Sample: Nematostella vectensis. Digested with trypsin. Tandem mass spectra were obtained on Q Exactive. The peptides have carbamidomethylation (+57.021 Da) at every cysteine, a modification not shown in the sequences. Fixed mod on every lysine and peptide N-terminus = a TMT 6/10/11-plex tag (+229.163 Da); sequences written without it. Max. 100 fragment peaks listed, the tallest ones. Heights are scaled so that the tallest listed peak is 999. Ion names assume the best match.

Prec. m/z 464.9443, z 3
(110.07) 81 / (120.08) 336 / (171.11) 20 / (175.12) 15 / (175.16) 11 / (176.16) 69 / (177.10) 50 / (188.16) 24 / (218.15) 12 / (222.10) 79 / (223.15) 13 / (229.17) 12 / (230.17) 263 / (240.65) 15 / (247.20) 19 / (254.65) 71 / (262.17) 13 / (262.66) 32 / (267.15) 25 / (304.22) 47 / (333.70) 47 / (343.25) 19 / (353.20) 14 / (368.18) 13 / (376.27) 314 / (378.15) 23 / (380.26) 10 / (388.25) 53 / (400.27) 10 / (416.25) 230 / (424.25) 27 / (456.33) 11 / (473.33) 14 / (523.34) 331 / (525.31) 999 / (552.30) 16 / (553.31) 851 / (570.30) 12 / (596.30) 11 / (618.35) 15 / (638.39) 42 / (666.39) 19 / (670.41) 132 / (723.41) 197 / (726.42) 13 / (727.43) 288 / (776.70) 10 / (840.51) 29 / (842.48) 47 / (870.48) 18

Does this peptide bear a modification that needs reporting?
None to report.

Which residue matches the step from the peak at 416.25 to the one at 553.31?
The observed gap, 137.06, agrees with the residue mass of histidine (H), 137.06.

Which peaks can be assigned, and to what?
| m/z | ion |
|---|---|
| 110.07 | immonium H |
| 120.08 | immonium F |
| 171.11 | LG internal |
| 230.17 | whole tag |
| 262.17 | y2 2+ |
| 333.70 | b3 2+ |
| 353.20 | b4-H2O 2+ |
| 376.27 | y1 |
| 388.25 | a1 |
| 416.25 | b1 |
| 523.34 | y2 |
| 525.31 | a2 |
| 553.31 | b2 |
| 638.39 | a3 |
| 666.39 | b3 |
| 670.41 | y3 |
| 723.41 | b4 |
| 727.43 | y4 |
| 840.51 | y5 |
| 842.48 | a5 |
| 870.48 | b5 |

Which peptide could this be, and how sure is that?
WHLGFFK 99%

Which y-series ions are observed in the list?
y1, y2, y3, y4 and y5.

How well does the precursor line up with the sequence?
m/z (calc) = 464.9446; error = -0.6 ppm.

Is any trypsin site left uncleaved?
There are none.